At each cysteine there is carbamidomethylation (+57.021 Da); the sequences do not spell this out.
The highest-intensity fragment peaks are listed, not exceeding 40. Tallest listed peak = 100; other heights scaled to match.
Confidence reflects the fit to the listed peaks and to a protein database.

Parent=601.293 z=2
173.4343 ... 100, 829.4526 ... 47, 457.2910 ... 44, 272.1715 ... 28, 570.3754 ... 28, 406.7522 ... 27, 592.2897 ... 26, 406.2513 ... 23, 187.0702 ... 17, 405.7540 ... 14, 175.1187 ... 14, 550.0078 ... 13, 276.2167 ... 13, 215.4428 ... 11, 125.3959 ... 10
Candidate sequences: {"EGGEGSDLGKPR": "high"}
PTMs: none; Elemental formula: C48H80N16O20; Share of listed intensity explained: 49%; Backbone bonds with an ion: 6 of 11; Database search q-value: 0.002; Protein match: Centrosomal protein of 131 kDa (Cep131, Q62036); Species: Mus musculus; Observed mass: 1200.571 Da
Annotated peaks:
y8 829.4526
y4 457.2910
y2 272.1715
y5 570.3754
precursor-H2O^2 592.2897
b2 187.0702
y1 175.1187

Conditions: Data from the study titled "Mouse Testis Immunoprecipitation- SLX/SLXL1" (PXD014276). Sampled organism(s): Mus musculus. Immunoprecipitation of SLX/SLXL1 from mouse testis lysate followed by mass spectrometry. Testes from wild type, Slx knockout, Slxl1 knockout and double knockout males were compared to identify interacting proteins. Recorded for this sample: material: testis lysate; treatment: SLX/SLXL1 antibody immunoprecipitation. Digestion enzyme: trypsin. For these spectra the fragmentation method was HCD.